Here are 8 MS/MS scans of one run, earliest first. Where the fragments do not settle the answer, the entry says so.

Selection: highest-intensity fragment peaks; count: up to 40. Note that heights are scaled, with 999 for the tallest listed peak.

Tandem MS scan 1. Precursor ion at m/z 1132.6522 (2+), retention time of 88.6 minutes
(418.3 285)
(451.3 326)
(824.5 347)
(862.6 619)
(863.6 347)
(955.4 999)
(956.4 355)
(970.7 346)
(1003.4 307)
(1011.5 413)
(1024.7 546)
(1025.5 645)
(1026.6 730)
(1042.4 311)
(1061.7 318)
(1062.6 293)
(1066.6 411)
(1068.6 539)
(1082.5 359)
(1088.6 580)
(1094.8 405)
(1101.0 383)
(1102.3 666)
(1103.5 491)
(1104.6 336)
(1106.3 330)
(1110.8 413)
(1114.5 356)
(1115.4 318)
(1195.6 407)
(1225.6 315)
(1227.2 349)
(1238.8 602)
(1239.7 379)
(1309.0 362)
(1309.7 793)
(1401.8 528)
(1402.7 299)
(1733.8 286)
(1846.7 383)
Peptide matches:
* [TMTpro]-LLTTEYLGIMTNTGK[TMTpro] isolated at M+1 (fairly confident)
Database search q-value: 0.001
Observed mass: 2263.290 Da (M+1 peak)
Marked peaks:
418.3 b1
451.3 y1
824.5 y5
862.6 b5
863.6 b5 M+1
955.4 y6
956.4 y6 M+1
1025.5 b6
1068.6 y7
1195.6 b8
1238.8 y9
1239.7 y9 M+1
1309.0 b9
1401.8 y10
1402.7 y10 M+1

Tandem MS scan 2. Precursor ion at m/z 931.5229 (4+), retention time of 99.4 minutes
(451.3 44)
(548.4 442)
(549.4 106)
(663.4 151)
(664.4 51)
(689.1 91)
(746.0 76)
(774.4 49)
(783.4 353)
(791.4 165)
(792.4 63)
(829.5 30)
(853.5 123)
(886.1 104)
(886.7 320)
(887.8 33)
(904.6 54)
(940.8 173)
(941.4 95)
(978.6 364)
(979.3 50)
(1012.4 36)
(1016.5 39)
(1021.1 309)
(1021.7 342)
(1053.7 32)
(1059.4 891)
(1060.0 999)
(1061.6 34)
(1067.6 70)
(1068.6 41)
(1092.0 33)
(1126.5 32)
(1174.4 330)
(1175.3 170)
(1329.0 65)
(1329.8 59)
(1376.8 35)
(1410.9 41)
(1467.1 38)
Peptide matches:
* [TMTpro]-FRVVSMDENFHPLNELIPLVYIQDPK[TMTpro] isolated at M+1 (tentative)
* [TMTpro]-FRVVSMDEN[Deamidated]FHPLNELIPLVYIQDPK[TMTpro] (doubtful)
* [TMTpro]-FRVVSMDENFHPLN[Deamidated]ELIPLVYIQDPK[TMTpro] (doubtful)
Observed mass: 3722.062 Da (M+1 peak)
Marked peaks (first sequence):
451.3 y1
548.4 y2
549.4 y2 M+1
663.4 y3
664.4 y3 M+1
689.1 y9^2+
774.4 y4-NH3
791.4 y4
792.4 y4 M+1
886.1 b20^3+
904.6 y5
1067.6 y6
1068.6 y6 M+1
1376.8 y9

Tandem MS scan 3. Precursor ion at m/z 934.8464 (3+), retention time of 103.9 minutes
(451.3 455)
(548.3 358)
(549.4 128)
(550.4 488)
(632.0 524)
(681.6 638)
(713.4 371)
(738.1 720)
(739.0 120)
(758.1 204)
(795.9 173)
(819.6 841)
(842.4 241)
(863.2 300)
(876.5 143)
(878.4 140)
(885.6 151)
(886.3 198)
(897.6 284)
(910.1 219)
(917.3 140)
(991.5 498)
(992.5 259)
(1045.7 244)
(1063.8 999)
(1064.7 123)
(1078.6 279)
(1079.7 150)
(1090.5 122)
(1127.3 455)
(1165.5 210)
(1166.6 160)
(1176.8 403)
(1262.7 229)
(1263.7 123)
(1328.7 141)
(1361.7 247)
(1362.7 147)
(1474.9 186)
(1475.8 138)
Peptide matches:
* [TMTpro]-AFVEQVANVVLYSSDYYVK[TMTpro] (confident)
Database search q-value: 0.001
Observed mass: 2801.517 Da
Marked peaks:
451.3 y1
550.4 y2
632.0 b9^2+
681.6 b10^2+
713.4 y3
738.1 b11^2+
819.6 b12^2+
863.2 b13^2+
876.5 y4
897.6 b14-H2O^2+
991.5 y5
992.5 y5 M+1
1045.7 b16^2+
1078.6 y6
1079.7 y6 M+1
1127.3 b17^2+
1165.5 y7
1166.6 y7 M+1
1176.8 b18^2+
1262.7 b9
1263.7 b9 M+1
1328.7 y8
1361.7 b10
1362.7 b10 M+1
1474.9 b11
1475.8 b11 M+1

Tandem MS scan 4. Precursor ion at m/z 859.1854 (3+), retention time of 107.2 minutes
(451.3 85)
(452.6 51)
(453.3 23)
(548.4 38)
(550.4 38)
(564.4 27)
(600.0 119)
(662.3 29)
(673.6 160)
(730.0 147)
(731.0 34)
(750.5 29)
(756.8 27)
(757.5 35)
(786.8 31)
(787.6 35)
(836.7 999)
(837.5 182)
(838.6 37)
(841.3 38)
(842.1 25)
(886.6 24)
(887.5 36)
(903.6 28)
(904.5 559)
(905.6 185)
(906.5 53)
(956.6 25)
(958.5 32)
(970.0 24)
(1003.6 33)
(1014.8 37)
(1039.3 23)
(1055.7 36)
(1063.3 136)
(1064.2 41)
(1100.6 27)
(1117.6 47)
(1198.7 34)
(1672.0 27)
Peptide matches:
* [TMTpro]-LISPDLGVVFLNVPENLK[TMTpro] (fairly confident)
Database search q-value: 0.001
Observed mass: 2574.534 Da
Marked peaks:
451.3 y1
564.4 y2
600.0 b9^2+
673.6 b10^2+
730.0 b11^2+ or y10-H2O^2+
836.7 b13^2+
886.6 y5-H2O
887.5 y5-NH3
904.5 y5
905.6 y5 M+1
1003.6 y6
1063.3 b17^2+
1100.6 y7-NH3
1117.6 y7
1198.7 b9
1672.0 b13

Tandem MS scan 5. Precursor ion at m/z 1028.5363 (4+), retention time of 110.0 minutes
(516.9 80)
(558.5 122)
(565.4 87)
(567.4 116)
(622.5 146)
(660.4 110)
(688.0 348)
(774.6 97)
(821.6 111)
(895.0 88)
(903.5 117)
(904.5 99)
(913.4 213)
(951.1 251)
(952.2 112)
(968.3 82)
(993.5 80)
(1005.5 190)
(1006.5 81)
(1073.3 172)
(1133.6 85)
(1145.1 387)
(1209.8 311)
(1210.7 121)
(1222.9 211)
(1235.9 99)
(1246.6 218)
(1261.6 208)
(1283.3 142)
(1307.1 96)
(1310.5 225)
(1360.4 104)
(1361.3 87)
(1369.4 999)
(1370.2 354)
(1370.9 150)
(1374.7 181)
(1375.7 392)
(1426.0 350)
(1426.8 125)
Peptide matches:
* [TMTpro]-LLENEETQIN[Deamidated]GFC[Carbamidomethyl]IIENFK[TMTpro]GFTMQQAASLR (leaning)
* [TMTpro]-LLENEETQINGFC[Carbamidomethyl]IIEN[Deamidated]FK[TMTpro]GFTMQQAASLR (doubtful)
Observed mass: 4110.116 Da
Marked peaks (first sequence):
516.9 b6^2+
567.4 b7^2+
660.4 b3
688.0 b9^2+
774.6 b4
821.6 y12^2+
895.0 y13^2+
903.5 b5
904.5 y8
913.4 y21^3+
951.1 y22^3+
993.5 y23^3+
1005.5 y9
1006.5 y9 M+1
1073.3 y16^2+
1133.6 b7
1209.8 y18^2+
1235.9 b18^2+
1261.6 b8
1283.3 y19^2+
1369.4 y21^2+
1374.7 b9
1426.0 y22^2+

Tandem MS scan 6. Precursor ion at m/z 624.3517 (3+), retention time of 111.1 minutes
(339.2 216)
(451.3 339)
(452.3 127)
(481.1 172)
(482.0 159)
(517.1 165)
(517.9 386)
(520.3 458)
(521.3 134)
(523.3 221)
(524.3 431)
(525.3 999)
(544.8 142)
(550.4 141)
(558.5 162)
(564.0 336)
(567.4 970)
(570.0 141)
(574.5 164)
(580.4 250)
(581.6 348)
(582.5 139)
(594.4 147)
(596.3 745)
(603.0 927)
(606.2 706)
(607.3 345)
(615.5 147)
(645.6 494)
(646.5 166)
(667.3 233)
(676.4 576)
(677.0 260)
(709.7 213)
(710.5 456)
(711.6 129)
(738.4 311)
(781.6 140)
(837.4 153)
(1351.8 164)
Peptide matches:
* [TMTpro]-LGAVFNQVAFPLQY (fairly confident)
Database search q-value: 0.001
Observed mass: 1870.033 Da
Marked peaks:
517.9 b7^2+
520.3 y4
521.3 y4 M+1
558.5 b8-H2O^2+
567.4 b8^2+
603.0 b9^2+
645.6 b4
646.5 b4 M+1
667.3 y5
676.4 b10^2+
738.4 y6
781.6 b12^2+
837.4 y7
1351.8 b10

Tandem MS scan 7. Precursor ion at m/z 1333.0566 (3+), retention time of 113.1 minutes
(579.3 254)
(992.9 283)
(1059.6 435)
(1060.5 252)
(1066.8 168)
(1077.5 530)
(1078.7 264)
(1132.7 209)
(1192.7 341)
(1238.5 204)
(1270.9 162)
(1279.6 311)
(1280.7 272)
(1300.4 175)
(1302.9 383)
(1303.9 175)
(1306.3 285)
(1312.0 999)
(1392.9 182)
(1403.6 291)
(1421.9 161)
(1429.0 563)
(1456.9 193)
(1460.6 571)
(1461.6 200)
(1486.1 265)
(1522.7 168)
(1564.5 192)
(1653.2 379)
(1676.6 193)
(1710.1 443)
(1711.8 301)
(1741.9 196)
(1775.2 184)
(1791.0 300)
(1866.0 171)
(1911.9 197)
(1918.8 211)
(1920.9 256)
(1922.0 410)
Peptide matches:
* [TMTpro]-LTGLTSSIPEM[Oxidation]ILGHLFSQEELSGNSELIQK[TMTpro] isolated at M+1 (leaning)
* [TMTpro]-LTGLTSSIPEM[Oxidation]ILGHLFSQ[Deamidated]EELSGNSELIQK[TMTpro] (doubtful)
Observed mass: 3996.148 Da (M+1 peak)
Marked peaks (first sequence):
579.3 y2
992.9 b16^2+
1059.6 b8-H2O
1060.5 b8-H2O M+1
1077.5 b8
1078.7 b8 M+1
1192.7 y8
1238.5 b20^2+
1279.6 y9
1280.7 y9 M+1
1302.9 b21^2+
1392.9 y10
1460.6 y23^2+
1522.7 b26-H2O^2+
1653.2 b28^2+
1676.6 b13
1866.0 y14

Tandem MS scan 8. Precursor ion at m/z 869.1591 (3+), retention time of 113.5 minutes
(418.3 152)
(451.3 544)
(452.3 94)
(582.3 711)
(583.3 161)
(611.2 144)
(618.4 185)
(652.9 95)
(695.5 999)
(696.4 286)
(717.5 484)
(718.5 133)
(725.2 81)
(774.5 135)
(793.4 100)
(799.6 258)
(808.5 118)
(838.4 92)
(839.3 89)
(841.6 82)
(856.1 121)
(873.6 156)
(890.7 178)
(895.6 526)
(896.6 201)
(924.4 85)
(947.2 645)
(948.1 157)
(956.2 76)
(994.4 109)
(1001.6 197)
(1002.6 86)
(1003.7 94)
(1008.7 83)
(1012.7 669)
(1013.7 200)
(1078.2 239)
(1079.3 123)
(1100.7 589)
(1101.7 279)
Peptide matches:
* [TMTpro]-ITVVGVGAVGM[Oxidation]AC[Trioxidation]AISILMK[TMTpro] (fairly confident)
Observed mass: 2604.455 Da
Marked peaks:
418.3 b1
451.3 y1
452.3 y1 M+1
582.3 y2
583.3 y2 M+1
618.4 b3
652.9 b11^2+
695.5 y3
696.4 y3 M+1
717.5 b4
718.5 b4 M+1
774.5 b5
799.6 b14^2+
808.5 y4
838.4 y13^2+
856.1 b15^2+
873.6 b6
890.7 b16-H2O^2+
895.6 y5
896.6 y5 M+1
947.2 b17-H2O^2+
956.2 b17^2+
1001.6 b8
1002.6 b8 M+1
1003.7 b18-H2O^2+
1008.7 y6
1012.7 b18^2+
1078.2 b19^2+
1100.7 b9
1101.7 b9 M+1

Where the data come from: In terms of species, the sample is from Homo sapiens. The study tested whether extending the post-mortem interval from 12 to 18 hours changes transcript and protein abundance in human donor retinas. Paired eyes from 7 donors were used: the right eye retina was preserved at 12 hours and the left eye at 18 hours. Proteins were measured by TMTpro 16-plex quantitative proteomics, with all samples in one multiplex split into high-pH fractions. Sample details: material: retina (macular punch inferior to fovea); mixed in multiplex: post-mortem interval 12 h and 18 h, 7 donors; fraction: high pH fraction 35% acetonitrile. Protease used: trypsin. Fragmentation: CID; instrument: Orbitrap Eclipse. Low-resolution MS/MS; allow 0.5 m/z on fragment masses.